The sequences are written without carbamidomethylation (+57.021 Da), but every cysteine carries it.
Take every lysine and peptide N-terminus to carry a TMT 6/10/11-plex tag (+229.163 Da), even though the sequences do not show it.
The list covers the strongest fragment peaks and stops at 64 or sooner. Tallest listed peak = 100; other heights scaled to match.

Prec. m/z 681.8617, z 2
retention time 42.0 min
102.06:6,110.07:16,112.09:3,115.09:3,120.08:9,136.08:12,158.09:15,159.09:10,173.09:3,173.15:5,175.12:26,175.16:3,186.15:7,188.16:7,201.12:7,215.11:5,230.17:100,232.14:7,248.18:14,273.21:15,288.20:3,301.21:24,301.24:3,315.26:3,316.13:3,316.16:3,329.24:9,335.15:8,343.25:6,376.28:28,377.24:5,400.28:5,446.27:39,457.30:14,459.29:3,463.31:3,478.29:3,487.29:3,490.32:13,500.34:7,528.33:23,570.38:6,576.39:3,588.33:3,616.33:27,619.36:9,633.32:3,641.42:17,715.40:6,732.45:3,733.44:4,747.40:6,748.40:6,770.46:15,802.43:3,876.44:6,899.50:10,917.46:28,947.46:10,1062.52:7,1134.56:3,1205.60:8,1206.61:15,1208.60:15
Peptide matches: {"AWEVSDLTGR": 0.99}
Chemical formula: C57[13C]4H96N15[15N]O19
Theoretical neutral mass: 1361.7142 Da
Cleavages seen: 8 of 9
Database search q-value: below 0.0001
Protein: Cytochrome b-c1 complex subunit 2, mitochondrial (uqcrc2b, Q6IQ59)
Protein positions: 149-158
Observed mass: 1361.709 Da
Ion assignments: 102.06 (imm(E)), 112.09 (imm(R-NH3)), 158.09 (y1-NH3), 159.09 (imm(W)), 175.12 (y1), 215.11 (y2-NH3), 230.17 (whole tag), 232.14 (y2), 273.21 (a1), 301.21 (b1), 316.16 (y3-NH3), 446.27 (y4), 459.29 (a2), 487.29 (b2), 588.33 (a3), 616.33 (b3), 715.40 (b4), 747.40 (y7), 802.43 (b5), 876.44 (y8), 917.46 (b6), 1062.52 (y9)

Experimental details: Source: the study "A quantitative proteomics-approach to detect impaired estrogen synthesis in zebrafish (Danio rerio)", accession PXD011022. Sample source (organism): Danio rerio. Conditions of this sample: material: testis; time: 21 days exposure. Digestion protease: trypsin. Spectra from Q Exactive.